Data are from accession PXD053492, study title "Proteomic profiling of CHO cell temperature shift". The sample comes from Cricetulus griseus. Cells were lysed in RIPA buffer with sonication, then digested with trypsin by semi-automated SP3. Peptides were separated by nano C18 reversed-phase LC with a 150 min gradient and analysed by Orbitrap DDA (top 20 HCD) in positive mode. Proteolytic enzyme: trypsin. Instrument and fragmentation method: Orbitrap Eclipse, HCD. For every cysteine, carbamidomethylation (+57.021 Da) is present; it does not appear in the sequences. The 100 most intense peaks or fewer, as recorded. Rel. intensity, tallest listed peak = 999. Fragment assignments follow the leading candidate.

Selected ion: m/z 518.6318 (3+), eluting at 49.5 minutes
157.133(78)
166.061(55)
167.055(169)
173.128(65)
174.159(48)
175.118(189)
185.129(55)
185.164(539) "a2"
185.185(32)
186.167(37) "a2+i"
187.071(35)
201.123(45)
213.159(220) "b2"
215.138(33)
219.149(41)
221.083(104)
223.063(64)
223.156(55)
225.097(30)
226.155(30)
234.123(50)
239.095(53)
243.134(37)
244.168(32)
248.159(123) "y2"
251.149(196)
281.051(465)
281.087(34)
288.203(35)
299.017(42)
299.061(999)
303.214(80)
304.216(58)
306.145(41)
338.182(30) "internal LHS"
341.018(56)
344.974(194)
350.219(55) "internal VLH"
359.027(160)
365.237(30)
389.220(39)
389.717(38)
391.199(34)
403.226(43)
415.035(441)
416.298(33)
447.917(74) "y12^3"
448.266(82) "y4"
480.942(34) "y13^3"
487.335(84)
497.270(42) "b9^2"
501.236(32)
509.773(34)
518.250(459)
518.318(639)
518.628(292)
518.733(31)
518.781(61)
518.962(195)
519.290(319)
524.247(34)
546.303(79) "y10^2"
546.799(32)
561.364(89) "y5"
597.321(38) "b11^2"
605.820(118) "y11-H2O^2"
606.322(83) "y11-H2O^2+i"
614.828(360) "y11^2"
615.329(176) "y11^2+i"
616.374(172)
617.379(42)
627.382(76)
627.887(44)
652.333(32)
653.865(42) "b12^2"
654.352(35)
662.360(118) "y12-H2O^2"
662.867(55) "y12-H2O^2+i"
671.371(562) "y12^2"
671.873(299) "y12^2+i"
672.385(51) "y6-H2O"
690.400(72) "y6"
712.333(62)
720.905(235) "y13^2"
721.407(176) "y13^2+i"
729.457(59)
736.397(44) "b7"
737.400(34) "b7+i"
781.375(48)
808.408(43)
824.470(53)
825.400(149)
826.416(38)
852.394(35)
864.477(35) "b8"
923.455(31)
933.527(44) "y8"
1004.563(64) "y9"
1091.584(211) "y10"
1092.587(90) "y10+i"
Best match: IVLHSADKELSLTK (prob. 0.99)
Modifications: none; Chemical formula: C69H120N18O22; Monoisotopic mass: 1552.8825 Da; Precursor mass error: -5.7 ppm; Intensity explained: 37%; Bonds covered: 12 of 13; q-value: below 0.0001; Precursor neutral mass: 1552.874 Da